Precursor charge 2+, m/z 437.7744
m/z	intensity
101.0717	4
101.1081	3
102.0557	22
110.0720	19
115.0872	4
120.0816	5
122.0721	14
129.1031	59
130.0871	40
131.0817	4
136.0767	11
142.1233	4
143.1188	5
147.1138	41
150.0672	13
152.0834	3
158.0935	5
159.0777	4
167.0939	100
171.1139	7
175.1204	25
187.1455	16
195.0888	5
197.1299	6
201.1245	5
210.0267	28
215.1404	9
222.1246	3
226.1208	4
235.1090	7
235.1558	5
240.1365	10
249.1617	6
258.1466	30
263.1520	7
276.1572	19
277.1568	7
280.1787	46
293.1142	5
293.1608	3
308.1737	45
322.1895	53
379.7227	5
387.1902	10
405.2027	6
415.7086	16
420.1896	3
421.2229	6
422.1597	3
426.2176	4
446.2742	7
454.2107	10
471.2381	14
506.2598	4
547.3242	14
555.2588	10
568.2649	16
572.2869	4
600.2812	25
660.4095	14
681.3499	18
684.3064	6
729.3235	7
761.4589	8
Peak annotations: y1 = 147.1138; y4 = 446.2742; y5 = 547.3242; y6 = 660.4095; y7 = 761.4589; b2 = 215.1404; y1-H2O = 129.1031; y1-NH3 = 130.0871; b2-H2O = 197.1299; a2 = 187.1455; immonium K = 101.1081
Plausible peptides: {"LTLTGK(cam)GK": 0.70}
Precursor neutral mass: 873.534 Da

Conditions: The sample under study is from Bombyx mori. Protein digestion was performed with trypsin. Fragment spectra were generated by HCD and measured on Orbitrap Exploris 480.